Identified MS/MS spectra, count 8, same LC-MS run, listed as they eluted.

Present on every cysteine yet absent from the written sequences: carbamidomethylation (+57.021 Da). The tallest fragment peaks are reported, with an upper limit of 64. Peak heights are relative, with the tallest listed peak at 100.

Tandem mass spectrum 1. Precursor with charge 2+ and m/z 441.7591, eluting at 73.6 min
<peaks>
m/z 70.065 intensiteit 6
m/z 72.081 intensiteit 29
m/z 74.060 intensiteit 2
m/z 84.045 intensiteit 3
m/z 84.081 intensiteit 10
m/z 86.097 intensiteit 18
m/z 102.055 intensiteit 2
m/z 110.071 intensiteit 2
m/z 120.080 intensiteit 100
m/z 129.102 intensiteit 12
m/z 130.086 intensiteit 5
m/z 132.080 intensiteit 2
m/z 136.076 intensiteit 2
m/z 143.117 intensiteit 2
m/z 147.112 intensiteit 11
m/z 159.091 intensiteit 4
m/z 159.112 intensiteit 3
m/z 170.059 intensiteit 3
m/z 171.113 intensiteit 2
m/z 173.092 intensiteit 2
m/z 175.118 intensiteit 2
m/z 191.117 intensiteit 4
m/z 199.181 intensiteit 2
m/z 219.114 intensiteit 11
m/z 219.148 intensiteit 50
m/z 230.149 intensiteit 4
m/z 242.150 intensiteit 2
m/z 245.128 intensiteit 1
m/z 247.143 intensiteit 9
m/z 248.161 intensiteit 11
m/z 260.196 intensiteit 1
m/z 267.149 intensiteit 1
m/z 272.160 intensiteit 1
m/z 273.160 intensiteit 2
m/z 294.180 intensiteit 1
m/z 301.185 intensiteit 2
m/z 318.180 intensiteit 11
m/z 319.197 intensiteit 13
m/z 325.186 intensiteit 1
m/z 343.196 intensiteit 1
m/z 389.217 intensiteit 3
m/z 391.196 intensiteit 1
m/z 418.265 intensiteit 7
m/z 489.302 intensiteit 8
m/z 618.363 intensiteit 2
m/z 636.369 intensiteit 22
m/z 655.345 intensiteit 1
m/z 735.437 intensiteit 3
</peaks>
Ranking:
1. FVFAVATK: near certain
Chemical formula: C44H67N9O10
Intensity explained: 85%
Source protein: PAT complex subunit CCDC47 (MEDL_14961, A0A8S3QXI2)
Order taken from the database: none
Peak labels: 72.08 [imm. V], 74.06 [imm. T], 84.08 [imm. K-17], 120.08 [imm. F], 129.10 [y1-18], 130.09 [y1-17], 143.12 [int AV-28], 147.11 [y1], 171.11 [int AV], 173.09 [int AT], 191.12 [int FA-28], 219.11 [int FA], 219.15 [a2], 230.15 [y2-18], 242.15 [int AVA], 247.14 [b2], 248.16 [y2], 272.16 [int VAT], 301.19 [y3-18], 318.18 [int VFA], 319.20 [y3], 343.20 [int AVAT], 389.22 [int FAVA], 418.27 [y4], 489.30 [y5], 618.36 [y6-18], 636.37 [y6], 735.44 [y7]

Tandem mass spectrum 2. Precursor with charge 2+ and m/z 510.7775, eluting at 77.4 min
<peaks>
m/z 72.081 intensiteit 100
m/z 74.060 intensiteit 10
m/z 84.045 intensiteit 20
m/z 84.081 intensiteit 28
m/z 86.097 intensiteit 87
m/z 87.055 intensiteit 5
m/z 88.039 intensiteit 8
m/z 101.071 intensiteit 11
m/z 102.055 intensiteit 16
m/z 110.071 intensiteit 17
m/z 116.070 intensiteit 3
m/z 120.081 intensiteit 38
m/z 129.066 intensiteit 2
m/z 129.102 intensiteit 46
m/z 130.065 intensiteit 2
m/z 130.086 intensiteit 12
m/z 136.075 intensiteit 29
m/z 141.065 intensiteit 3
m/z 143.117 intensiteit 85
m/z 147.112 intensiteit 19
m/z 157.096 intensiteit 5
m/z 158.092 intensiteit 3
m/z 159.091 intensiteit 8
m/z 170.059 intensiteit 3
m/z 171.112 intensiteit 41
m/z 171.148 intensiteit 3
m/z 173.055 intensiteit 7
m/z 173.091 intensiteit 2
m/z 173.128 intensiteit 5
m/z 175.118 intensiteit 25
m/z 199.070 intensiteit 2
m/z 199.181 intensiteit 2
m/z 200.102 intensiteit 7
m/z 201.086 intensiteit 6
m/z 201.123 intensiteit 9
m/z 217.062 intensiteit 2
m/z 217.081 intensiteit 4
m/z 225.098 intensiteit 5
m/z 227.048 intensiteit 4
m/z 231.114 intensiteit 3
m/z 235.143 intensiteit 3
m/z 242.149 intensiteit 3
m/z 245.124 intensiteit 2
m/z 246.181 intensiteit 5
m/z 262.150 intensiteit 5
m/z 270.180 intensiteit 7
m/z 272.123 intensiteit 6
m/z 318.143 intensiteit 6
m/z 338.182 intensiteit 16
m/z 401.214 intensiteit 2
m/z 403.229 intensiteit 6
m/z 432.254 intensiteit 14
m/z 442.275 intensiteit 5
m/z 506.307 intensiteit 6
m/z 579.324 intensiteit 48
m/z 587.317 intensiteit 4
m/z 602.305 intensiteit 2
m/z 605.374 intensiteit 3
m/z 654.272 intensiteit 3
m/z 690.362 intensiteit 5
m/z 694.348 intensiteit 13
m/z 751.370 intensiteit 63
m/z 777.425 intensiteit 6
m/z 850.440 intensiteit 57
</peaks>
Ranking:
1. AVVGDFGLSR: near certain
Chemical formula: C45H73N13O14
Intensity explained: 69%
Order taken from the database: A1-V2, G7-L8
Peak labels: 72.08 [imm. V], 86.10 [imm. L/I], 88.04 [imm. D], 120.08 [imm. F], 129.10 [int VG-28], 143.12 [a2], 157.10 [int VG], 158.09 [y1-17], 171.11 [b2], 173.06 [int GD], 173.13 [int LS-28], 175.12 [y1], 201.12 [int LS], 245.12 [y2-17], 262.15 [y2], 270.18 [b3], 272.12 [int VGD], 432.25 [y4], 579.32 [y5], 694.35 [y6], 751.37 [y7], 850.44 [y8]

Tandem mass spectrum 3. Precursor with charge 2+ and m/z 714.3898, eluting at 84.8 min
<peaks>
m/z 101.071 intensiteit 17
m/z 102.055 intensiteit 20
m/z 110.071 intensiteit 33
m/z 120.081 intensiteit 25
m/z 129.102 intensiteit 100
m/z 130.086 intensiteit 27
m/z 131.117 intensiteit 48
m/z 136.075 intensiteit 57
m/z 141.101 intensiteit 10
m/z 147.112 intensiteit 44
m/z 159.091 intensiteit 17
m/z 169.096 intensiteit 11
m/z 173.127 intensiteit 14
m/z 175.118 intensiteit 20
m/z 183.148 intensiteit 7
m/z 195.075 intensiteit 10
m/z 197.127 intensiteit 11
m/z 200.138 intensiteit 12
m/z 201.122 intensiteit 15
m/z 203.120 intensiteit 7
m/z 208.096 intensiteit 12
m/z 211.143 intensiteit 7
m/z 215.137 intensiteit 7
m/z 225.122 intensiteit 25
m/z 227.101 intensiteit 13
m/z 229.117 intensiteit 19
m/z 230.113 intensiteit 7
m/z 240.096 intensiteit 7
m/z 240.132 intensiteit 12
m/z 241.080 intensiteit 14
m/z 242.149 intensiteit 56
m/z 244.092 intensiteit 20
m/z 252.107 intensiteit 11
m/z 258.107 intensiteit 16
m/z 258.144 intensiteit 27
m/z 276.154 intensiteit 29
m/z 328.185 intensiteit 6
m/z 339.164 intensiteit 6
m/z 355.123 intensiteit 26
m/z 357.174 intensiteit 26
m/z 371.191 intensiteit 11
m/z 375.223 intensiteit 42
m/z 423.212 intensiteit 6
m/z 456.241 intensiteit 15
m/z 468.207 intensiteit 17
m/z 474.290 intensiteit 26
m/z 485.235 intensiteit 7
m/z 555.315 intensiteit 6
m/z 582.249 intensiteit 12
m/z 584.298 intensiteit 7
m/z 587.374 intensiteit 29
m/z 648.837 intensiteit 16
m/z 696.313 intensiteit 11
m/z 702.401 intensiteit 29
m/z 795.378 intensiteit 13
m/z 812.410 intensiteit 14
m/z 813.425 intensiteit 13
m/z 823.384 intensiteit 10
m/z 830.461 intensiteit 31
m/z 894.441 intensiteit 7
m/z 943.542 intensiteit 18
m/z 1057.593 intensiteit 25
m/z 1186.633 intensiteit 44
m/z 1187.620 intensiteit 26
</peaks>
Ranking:
1. IQENLQDLVVEK: near certain
Chemical formula: C62H106N16O22
Intensity explained: 62%
Source protein: EIF4G (MEDL_40144, A0A8S3T185)
Order taken from the database: I1-Q2
Peak labels: 101.07 [imm. Q], 102.06 [imm. E], 129.10 [y1-18], 130.09 [y1-17], 147.11 [y1], 201.12 [int DL-28], 225.12 [b2-17], 229.12 [int DL], 230.11 [int QE-28], 240.10 [int QE-18], 242.15 [b2], 244.09 [int EN], 258.11 [int QE], 258.14 [y2-18], 276.15 [y2], 328.19 [int DLV], 339.16 [int ENL-18], 357.17 [int ENL], 371.19 [b3], 375.22 [y3], 456.24 [int QDLV], 468.21 [b4-17], 474.29 [y4], 485.24 [b4], 587.37 [y5], 648.84 [y11-18^2+], 702.40 [y6], 813.43 [y7-17], 823.38 [b7-18], 830.46 [y7], 943.54 [y8], 1057.59 [y9], 1186.63 [y10]

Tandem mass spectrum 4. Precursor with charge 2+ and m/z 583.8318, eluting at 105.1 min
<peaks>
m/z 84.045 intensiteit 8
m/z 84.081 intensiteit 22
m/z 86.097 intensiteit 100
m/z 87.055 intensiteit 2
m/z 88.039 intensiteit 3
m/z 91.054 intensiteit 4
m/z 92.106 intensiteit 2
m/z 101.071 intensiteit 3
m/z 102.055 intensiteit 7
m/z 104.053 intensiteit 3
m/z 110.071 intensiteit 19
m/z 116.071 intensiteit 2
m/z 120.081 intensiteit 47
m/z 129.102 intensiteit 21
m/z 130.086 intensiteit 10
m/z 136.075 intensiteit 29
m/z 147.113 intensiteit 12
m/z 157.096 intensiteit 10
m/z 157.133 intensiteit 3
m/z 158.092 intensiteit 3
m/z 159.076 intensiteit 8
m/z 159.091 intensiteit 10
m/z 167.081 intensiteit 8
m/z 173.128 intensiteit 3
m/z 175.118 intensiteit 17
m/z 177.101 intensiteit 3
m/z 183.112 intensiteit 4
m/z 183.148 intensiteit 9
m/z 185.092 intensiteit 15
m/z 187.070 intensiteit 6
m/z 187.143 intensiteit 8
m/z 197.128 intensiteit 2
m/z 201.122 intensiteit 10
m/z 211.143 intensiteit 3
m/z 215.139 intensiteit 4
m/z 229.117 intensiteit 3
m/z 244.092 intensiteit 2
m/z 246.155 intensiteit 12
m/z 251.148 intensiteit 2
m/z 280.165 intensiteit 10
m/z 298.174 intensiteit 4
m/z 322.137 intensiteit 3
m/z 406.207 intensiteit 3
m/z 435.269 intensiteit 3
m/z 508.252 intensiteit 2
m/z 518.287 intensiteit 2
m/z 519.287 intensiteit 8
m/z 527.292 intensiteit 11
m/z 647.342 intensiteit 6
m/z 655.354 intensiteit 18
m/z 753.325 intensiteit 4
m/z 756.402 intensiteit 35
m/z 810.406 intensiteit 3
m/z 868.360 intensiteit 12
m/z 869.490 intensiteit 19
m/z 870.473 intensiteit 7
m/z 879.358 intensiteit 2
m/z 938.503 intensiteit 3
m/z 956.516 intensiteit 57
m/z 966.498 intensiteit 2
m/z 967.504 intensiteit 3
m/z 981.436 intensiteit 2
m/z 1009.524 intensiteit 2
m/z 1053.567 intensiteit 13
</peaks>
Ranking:
1. IPSLTGYFIR: near certain
Chemical formula: C56H87N13O14
Intensity explained: 68%
Order taken from the database: G6-Y7, F8-I9
Peak labels: 86.10 [imm. L/I], 120.08 [imm. F], 136.08 [imm. Y], 157.10 [int PS-28], 158.09 [y1-17], 159.08 [int TG], 167.08 [int PS-18], 173.13 [int SL-28], 175.12 [y1], 183.11 [int SL-18], 183.15 [a2], 185.09 [int PS], 187.14 [int LT-28], 197.13 [int LT-18], 201.12 [int SL], 211.14 [b2], 215.14 [int LT], 280.17 [b3-18], 298.17 [b3], 322.14 [int TGY], 435.27 [y3], 518.29 [y9-18^2+], 527.29 [y9^2+], 655.35 [y5], 756.40 [y6], 869.49 [y7], 938.50 [y8-18], 956.52 [y8], 1053.57 [y9]

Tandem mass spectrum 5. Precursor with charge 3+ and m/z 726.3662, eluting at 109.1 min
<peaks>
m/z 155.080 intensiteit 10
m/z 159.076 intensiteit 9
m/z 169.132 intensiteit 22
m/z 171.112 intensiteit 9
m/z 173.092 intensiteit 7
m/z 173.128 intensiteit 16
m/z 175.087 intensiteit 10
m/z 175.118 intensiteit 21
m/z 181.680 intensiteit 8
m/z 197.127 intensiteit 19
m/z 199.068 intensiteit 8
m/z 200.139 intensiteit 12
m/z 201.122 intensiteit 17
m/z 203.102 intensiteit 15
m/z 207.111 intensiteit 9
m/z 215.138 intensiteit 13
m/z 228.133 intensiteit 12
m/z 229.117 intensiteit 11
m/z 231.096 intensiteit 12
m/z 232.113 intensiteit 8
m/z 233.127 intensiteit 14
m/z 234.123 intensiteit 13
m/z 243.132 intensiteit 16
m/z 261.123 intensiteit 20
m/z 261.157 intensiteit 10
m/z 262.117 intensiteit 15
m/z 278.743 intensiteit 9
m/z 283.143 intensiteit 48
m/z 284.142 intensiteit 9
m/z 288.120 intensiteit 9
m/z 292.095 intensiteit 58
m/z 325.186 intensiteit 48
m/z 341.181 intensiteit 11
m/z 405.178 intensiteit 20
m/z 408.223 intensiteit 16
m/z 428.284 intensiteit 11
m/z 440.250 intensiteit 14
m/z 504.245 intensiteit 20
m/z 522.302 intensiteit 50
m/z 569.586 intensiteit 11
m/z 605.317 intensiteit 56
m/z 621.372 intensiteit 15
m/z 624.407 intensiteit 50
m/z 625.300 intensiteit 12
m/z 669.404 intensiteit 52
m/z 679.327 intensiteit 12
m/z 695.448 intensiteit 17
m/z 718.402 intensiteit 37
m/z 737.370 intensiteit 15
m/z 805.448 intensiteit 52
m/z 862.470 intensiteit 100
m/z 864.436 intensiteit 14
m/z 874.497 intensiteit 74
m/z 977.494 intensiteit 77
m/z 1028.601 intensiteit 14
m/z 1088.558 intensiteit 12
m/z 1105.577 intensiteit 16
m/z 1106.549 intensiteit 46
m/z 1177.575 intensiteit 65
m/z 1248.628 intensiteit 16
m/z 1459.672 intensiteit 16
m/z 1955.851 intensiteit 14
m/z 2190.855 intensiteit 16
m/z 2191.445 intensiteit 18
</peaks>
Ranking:
1. SGM(+15.99)LVPVQTAAEDGPSVFSLR: near certain
Chemical formula: C94H153N25O32S
Intensity explained: 41%
Order taken from the database: S1-M3, P6-T9, P15-S16, F18-L20
Peak labels: 175.12 [y1], 292.10 [b3], 325.19 [int PVQ], 341.18 [b4-64], 405.18 [b4], 440.25 [b5-64], 504.25 [b5], 522.30 [y4], 621.37 [y5], 805.45 [y7], 862.47 [y8], 977.49 [y9], 1106.55 [y10], 1177.58 [y11], 1248.63 [y12]

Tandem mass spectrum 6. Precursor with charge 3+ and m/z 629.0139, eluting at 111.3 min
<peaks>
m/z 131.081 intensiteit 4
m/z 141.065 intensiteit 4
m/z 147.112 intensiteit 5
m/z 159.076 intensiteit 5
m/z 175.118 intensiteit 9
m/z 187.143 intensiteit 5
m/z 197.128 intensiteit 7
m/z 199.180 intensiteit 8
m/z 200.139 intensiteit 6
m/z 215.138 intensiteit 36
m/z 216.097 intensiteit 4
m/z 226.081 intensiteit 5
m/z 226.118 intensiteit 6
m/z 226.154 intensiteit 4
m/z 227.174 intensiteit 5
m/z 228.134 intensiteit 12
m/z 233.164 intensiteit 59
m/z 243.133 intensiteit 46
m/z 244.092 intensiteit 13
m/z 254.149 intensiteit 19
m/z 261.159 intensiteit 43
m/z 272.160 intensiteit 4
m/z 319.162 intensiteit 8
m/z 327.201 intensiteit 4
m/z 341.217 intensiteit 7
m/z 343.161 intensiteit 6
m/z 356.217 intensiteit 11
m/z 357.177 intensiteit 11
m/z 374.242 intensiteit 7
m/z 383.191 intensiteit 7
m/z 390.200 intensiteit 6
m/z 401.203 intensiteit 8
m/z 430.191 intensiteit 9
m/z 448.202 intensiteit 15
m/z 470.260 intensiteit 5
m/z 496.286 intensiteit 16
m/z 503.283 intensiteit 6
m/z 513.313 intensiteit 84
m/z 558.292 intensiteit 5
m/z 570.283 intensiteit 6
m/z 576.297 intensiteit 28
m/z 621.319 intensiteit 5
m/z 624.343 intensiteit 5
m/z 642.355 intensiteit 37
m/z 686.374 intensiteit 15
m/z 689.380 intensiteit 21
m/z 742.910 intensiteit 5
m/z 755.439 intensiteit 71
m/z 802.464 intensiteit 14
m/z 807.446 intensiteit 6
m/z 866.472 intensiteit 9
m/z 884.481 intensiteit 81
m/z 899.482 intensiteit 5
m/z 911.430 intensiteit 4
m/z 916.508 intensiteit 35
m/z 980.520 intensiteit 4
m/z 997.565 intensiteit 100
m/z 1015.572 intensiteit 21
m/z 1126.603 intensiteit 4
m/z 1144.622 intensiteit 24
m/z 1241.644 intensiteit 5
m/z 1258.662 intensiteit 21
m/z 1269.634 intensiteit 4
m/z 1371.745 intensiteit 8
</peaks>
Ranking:
1. GTIEILNEVNLIKEGDK: near certain
Chemical formula: C82H141N21O29
Intensity explained: 57%
Source protein: 60S acidic ribosomal protein P0 (MEDL_26391, A0A8S3RZZ6)
Order taken from the database: G1-T2, G15-D16
Peak labels: 131.08 [a2], 141.07 [b2-18], 147.11 [y1], 159.08 [b2], 187.14 [int TI-28], 197.13 [int TI-18], 199.18 [int IL-28], 200.14 [int LN-28], 215.14 [int TI], 216.10 [int NE-28], 226.08 [int NE-18], 227.17 [int IL], 228.13 [int LN], 243.13 [int IE], 244.09 [int NE], 254.15 [b3-18], 272.16 [b3], 319.16 [y3], 327.20 [int VNL], 341.22 [int ILN], 343.16 [int NEV], 356.22 [int IEI], 357.18 [int LNE], 383.19 [b4-18], 401.20 [b4], 430.19 [y4-18], 448.20 [y4], 470.26 [int EILN], 558.29 [y5-18], 576.30 [y5], 621.32 [y11-17^2+], 686.37 [y12^2+], 689.38 [y6], 742.91 [y13^2+], 802.46 [y7], 807.45 [y14^2+], 899.48 [y8-17], 916.51 [y8], 997.57 [y9-18], 1015.57 [y9], 1126.60 [y10-18], 1144.62 [y10], 1241.64 [y11-17], 1258.66 [y11], 1371.75 [y12]

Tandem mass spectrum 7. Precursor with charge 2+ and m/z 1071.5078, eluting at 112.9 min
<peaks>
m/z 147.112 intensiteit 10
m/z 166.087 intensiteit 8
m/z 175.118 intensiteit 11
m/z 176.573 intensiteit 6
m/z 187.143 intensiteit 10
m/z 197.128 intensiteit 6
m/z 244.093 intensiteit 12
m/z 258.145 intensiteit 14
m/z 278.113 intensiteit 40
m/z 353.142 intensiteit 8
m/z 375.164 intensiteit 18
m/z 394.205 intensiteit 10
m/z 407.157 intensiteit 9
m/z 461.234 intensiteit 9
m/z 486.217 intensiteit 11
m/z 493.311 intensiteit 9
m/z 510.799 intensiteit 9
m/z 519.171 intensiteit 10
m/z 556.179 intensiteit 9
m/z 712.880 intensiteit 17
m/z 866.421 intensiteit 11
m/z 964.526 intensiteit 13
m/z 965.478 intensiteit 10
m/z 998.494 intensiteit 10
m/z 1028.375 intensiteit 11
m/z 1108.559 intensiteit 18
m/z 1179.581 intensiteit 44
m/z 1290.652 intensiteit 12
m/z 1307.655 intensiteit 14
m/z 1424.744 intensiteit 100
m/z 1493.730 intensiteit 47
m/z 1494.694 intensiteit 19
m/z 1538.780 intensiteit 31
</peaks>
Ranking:
1. YNEELWQALEEDEFAKK: near certain
Chemical formula: C97H140N22O33
Intensity explained: 39%
Source protein: PLXNA (MEDL_1020, A0A8S3PQ76)
Order taken from the database: Y1-N2, E4-L5, L9-E10, E11-E13, F14-K16
Peak labels: 147.11 [y1], 278.11 [b2], 407.16 [b3], 486.22 [int NEEL], 493.31 [y4], 519.17 [b4-17], 866.42 [y7], 1108.56 [y9], 1179.58 [y10], 1307.66 [y11], 1493.73 [y12]

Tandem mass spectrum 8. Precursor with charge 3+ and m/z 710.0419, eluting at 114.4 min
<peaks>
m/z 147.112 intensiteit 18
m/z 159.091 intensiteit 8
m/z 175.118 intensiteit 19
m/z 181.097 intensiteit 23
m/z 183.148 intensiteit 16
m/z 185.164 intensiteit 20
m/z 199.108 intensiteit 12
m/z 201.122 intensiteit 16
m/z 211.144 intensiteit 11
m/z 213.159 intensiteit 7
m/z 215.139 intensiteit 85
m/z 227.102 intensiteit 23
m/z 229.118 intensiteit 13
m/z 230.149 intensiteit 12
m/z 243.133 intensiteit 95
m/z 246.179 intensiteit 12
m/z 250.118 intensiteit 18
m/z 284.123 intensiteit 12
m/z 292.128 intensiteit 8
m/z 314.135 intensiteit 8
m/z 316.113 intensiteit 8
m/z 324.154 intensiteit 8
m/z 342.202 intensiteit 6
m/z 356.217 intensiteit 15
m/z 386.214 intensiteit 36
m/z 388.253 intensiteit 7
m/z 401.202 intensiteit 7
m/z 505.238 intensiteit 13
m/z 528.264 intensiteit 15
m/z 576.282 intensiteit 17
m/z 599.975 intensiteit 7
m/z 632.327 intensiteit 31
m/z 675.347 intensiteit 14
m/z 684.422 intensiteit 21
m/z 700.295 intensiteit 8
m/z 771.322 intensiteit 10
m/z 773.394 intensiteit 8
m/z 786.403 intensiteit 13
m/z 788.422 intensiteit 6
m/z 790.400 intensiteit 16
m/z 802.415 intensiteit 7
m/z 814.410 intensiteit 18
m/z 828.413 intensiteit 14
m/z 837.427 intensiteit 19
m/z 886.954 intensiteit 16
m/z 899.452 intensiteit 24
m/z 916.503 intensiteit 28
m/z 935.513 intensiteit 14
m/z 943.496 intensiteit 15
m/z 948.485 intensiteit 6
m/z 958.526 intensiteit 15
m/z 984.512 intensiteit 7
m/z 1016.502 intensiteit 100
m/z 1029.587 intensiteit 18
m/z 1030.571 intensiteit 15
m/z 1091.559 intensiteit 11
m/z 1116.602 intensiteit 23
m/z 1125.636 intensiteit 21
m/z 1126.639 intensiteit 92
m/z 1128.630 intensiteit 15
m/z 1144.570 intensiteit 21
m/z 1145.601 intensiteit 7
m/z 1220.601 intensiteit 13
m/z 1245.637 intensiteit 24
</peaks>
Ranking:
1. LEIVEADLTKPESWEAAVK: near certain
Chemical formula: C96H154N22O32
Intensity explained: 40%
Source protein: NAD-dependent epimerase/dehydratase domain-containing protein (MEDL_32712, A0A8S3SEA7)
Order taken from the database: L1-E2, E5-L8, P11-E12, S13-E15
Peak labels: 147.11 [y1], 159.09 [imm. W], 215.14 [a2], 243.13 [b2], 246.18 [y2], 314.14 [int PES], 316.11 [int EAD], 342.20 [int EIV], 356.22 [b3], 388.25 [y4], 401.20 [int ADLT], 700.30 [int PESWEA], 773.39 [y7-17], 790.40 [y7], 828.41 [y15-18^2+], 837.43 [y15^2+], 886.95 [y16^2+], 943.50 [y17^2+], 984.51 [b9], 1016.50 [y9], 1245.64 [y11]

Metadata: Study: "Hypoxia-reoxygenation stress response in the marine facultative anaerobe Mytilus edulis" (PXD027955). Sampled organism(s): Mytilus edulis. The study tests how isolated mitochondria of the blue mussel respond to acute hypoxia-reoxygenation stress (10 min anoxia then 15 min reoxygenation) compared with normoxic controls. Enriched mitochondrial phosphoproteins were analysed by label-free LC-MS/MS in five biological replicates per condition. Digestion: trypsin. The measurements were made on Q Exactive.